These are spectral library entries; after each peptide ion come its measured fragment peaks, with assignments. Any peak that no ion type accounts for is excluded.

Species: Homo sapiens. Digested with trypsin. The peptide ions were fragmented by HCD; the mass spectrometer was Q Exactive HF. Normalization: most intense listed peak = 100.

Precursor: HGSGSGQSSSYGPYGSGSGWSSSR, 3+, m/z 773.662
136.076,100[immonium Y] 967.423,87[y(10)] 233.128,52[internal PY-CO]
823.369,52[y(8)] 1092.435,51[b(12)] 614.273,47[y(12)^2+]
910.400,38[y(9)] 436.215,37[y(4)] 1227.540,35[y(12)]
854.339,33[b(10)-H2O] 679.315,32[y(6)] 1284.563,30[y(13)]
611.254,29[b(7)] 1035.412,28[b(11)] 155.081,28[internal GP]
872.346,23[b(10)] 1130.484,23[y(11)] 766.347,21[y(7)]
318.145,20[internal YGP] 642.785,20[y(13)^2+] 127.087,17[internal GP-CO]
1017.398,16[b(11)-H2O] 261.124,15[internal PY] 349.184,15[y(3)]
622.294,15[y(5)] 349.646,15[b(8)^2+] 306.130,14[b(7)^2+]
698.284,14[b(8)] 785.316,13[b(9)] 175.119,12[y(1)]
427.673,11[b(10)-H2O^2+] 949.406,11[y(10)-H2O] 110.072,10[immonium H]
262.152,10[y(2)]
Confidence: 99%

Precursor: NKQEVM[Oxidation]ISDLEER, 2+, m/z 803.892
226.118,100[b(2)-NH3] 354.176,99[b(3)-NH3] 243.144,96[b(2)]
795.370,85[precursor-NH3^2+] 371.203,80[b(3)] 748.347,65[y(6)]
771.890,57[precursor-CH4SO^2+] 175.119,55[y(1)] 546.288,52[y(4)]
1236.576,52[y(10)] 1008.465,52[y(8)] 304.161,51[y(2)]
944.468,51[y(8)-CH4SO] 1365.633,47[y(11) M+1] 1364.638,47[y(11)]
1107.536,44[y(9)] 353.192,40[b(3)-H2O] 861.435,39[y(7)]
1172.579,38[y(10)-CH4SO] 1300.642,35[y(11)-CH4SO]
Confidence: 99%